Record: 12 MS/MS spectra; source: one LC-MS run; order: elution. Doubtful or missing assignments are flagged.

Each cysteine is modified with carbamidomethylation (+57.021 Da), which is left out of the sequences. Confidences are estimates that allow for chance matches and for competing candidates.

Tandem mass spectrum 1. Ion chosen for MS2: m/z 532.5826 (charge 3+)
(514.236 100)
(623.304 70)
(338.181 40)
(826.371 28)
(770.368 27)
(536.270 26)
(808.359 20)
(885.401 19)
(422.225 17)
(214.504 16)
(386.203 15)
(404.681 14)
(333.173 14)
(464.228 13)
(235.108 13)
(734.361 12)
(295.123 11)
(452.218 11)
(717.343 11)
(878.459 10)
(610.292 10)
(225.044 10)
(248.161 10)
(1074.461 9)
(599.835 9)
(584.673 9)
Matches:
1. K[Lactyl]HNTGTDFSNSSTK: probable
Chemical formula: C65H102N20O27 | Backbone bonds with an ion: 9 of 13 | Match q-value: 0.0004 | Protein match: Deubiquitinating protein VCPIP1 (VCPIP1, Q96JH7) | Location: 1053-1066 | Species: Homo sapiens | Observed mass: 1594.726 Da
Fragment assignments: 623.304: y(6); 338.181: b(2); 826.371: b(7); 770.368: y(7); 536.270: y(5); 808.359: b(7)-H2O; 885.401: y(8); 422.225: y(4); 404.681: b(7)-H2O++; 235.108: FS internal; 452.218: b(3); 610.292: b(5); 248.161: y(2)

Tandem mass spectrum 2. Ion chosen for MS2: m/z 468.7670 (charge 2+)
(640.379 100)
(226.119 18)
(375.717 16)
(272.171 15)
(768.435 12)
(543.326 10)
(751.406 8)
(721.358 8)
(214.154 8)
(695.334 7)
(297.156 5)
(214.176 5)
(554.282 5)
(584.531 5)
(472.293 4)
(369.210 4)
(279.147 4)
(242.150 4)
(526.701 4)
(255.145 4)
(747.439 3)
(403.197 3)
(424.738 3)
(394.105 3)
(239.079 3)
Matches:
1. APQPAK[Lactyl]PR: probable
Chemical formula: C41H69N13O12 | Backbone bonds with an ion: 5 of 7 | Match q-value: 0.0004 | Protein match: Protein deacetylase HDAC6 (HDAC6, Q9UBN7) | Location: 855-862 | Species: Homo sapiens | Observed mass: 935.519 Da
Fragment assignments: 640.379: y(5); 226.119: PQ internal; 272.171: y(2); 768.435: y(6); 543.326: y(4); 751.406: y(6)-NH3; 297.156: b(3); 472.293: y(3); 279.147: b(3)-H2O; 255.145: y(2)-NH3; 424.738: y(7)-NH3++

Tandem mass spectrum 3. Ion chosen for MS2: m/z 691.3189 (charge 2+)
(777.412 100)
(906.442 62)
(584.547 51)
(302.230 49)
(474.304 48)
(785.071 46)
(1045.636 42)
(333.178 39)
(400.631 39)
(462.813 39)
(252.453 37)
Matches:
1. LSDCESTDVK[Lactyl]R: possible
Observed mass: 1380.623 Da
Fragment assignments: 777.412: y(6); 906.442: y(7); 474.304: y(3)

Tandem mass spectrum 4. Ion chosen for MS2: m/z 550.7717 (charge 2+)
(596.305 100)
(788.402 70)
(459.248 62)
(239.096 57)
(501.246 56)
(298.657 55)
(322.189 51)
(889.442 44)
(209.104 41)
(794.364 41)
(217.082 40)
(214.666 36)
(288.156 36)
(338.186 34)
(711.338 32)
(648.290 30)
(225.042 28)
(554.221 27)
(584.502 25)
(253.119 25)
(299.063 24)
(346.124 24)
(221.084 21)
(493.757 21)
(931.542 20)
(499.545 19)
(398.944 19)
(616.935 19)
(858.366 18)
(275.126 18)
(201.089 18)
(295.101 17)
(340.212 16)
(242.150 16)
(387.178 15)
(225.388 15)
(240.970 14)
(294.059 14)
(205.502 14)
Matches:
1. NPTSK[Lactyl]YYR: probable
Chemical formula: C49H73N13O16 | Backbone bonds with an ion: 5 of 7 | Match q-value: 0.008 | Protein match: Protein polybromo-1 (PBRM1, Q86U86) | Location: 325-332 | Species: Homo sapiens | Observed mass: 1099.529 Da
Fragment assignments: 788.402: y(5); 501.246: y(3); 889.442: y(6); 338.186: y(2); 493.757: y(7)++

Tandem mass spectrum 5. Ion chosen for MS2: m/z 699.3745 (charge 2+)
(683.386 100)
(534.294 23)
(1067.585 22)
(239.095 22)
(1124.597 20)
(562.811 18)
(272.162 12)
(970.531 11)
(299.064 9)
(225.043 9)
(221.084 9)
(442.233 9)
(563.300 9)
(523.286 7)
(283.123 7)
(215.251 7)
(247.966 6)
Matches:
1. SSVGPSK[Lactyl]PVSQPR: possible
Observed mass: 1396.734 Da
Fragment assignments: 683.386: y(6); 534.294: y(9)++; 1067.585: y(9); 1124.597: y(10); 562.811: y(10)++; 970.531: y(8); 442.233: GPSK[Lactyl] internal

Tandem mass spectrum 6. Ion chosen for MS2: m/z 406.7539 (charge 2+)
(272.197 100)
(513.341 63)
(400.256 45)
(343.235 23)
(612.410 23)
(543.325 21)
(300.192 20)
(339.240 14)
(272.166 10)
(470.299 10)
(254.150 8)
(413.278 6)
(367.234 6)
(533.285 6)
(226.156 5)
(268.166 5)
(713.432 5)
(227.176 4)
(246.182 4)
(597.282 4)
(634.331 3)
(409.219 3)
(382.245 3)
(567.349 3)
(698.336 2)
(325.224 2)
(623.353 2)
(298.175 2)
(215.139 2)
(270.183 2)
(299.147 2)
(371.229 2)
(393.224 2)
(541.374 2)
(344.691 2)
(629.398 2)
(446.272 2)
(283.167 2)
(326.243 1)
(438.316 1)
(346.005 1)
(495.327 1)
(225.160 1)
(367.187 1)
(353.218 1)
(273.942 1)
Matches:
1. VGLPK[Lactyl]AR: unlikely
Observed mass: 811.493 Da
Fragment assignments: 543.325: y(4); 339.240: a(4); 272.166: y(4)++; 367.234: b(4); 713.432: y(6); 567.349: b(5); 270.183: b(3); 446.272: y(3)

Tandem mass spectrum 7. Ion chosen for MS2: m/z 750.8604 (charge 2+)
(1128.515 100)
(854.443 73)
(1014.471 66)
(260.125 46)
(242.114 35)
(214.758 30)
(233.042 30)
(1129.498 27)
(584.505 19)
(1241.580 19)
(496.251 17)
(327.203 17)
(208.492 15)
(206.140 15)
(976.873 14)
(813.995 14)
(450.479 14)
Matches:
1. TGTINCGTK[Lactyl]SSFR: possible
Observed mass: 1499.706 Da
Fragment assignments: 1128.515: y(9); 854.443: y(7); 1014.471: y(8); 260.125: b(3); 242.114: b(3)-H2O; 496.251: y(4)

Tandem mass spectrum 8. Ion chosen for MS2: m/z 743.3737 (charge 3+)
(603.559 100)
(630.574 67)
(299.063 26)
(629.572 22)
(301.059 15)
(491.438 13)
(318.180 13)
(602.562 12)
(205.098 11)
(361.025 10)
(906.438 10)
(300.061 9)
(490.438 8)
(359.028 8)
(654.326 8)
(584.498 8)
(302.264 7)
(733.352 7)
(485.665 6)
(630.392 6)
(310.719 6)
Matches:
1. FGIVTSSAGTGTTEDTEAK[Lactyl]KR: unlikely
2. FGIVTSSAGTGTTEDTEAKK[Lactyl]R: unlikely
The doubt is over which residue is modified.
Observed mass: 2227.099 Da
Fragment assignments (best match): 318.180: b(3); 205.098: b(2); 906.438: y(17)++; 654.326: y(11)++; 733.352: y(13)++

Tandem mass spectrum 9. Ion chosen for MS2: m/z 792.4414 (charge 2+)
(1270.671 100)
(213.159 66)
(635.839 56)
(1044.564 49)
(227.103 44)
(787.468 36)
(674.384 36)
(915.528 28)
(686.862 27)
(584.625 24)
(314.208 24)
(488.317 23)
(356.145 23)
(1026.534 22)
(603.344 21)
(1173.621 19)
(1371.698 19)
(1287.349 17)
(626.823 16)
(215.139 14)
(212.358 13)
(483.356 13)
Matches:
1. VLTPEEQLADK[Lactyl]LR: probable
Chemical formula: C69H118N18O24 | Backbone bonds with an ion: 9 of 12 | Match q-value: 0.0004 | Protein match: Eukaryotic translation initiation factor 3 subunit J (EIF3J, O75822) | Location: 107-119 | Species: Homo sapiens | Observed mass: 1582.868 Da
Fragment assignments: 1270.671: y(10); 213.159: b(2); 635.839: y(10)++; 1044.564: y(8); 227.103: PE internal; 787.468: y(6); 674.384: y(5); 915.528: y(7); 314.208: b(3); 488.317: y(3); 356.145: PEE internal; 603.344: y(4); 1173.621: y(9); 1371.698: y(11); 626.823: y(10)-H2O++; 215.139: LT internal

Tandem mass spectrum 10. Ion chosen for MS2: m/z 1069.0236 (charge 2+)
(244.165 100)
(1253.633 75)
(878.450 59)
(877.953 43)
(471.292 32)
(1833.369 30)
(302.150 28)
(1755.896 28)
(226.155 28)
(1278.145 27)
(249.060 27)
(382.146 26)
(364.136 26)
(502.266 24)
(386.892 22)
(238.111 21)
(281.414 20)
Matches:
1. FSM[Oxidation]PGFK[Lactyl]GEGPEVDVNLPK with an M+1 precursor: possible
Observed mass: 2136.033 Da (M+1 peak)
Fragment assignments: 244.165: y(2); 1253.633: y(12); 878.450: y(16)++ M+1; 877.953: y(16)++; 471.292: y(4); 302.150: PGF internal; 226.155: y(2)-H2O; 382.146: b(3); 364.136: b(3)-H2O; 502.266: PGFK[Lactyl] internal

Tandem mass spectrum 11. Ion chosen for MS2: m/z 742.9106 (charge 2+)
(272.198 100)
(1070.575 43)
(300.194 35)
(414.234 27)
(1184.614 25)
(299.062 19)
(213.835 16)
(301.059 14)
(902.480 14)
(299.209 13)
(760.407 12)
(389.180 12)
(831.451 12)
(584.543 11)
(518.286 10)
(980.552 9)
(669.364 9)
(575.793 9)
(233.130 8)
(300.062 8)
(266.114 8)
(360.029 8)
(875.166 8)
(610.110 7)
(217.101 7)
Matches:
1. K[Lactyl]VNPAAALEELEK with an M+1 precursor: probable
Chemical formula: C65H110N16O23 | Backbone bonds with an ion: 7 of 12 | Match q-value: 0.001 | Protein match: U3 small nucleolar RNA-associated protein 14 homolog A (UTP14A, Q9BVJ6) | Location: 273-285 | Species: Homo sapiens | Observed mass: 1483.807 Da (M+1 peak)
Fragment assignments: 272.198: a(2); 1070.575: y(10); 300.194: b(2); 414.234: b(3); 1184.614: y(11); 902.480: y(8); 760.407: y(6); 831.451: y(7); 518.286: y(4); 669.364: b(12)++

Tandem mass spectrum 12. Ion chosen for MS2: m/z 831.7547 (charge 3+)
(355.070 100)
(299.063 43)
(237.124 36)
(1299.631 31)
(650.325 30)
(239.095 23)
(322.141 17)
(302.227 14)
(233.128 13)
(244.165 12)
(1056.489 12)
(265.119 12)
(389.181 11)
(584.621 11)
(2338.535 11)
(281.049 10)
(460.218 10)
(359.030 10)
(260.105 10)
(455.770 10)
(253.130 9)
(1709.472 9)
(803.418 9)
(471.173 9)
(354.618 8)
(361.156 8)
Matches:
1. TYGLWK[Lactyl]CVLPEEDSGELAKPK with an M+1 precursor: possible
Observed mass: 2492.242 Da (M+1 peak)
Fragment assignments: 237.124: a(2); 1299.631: y(12); 650.325: y(12)++; 322.141: b(3); 244.165: y(2); 265.119: b(2); 803.418: b(6)-H2O; 471.173: PEED internal

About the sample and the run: Taxon: Homo sapiens. Sample conditions: strain: HepG2; material: cells; health: hepatoblastoma; genotype: SIRT1 knockout; extract: lysine lactylation peptide enrichment (pan anti-Kla). enzyme=trypsin. MS/MS on Q Exactive HF, fragmentation by HCD.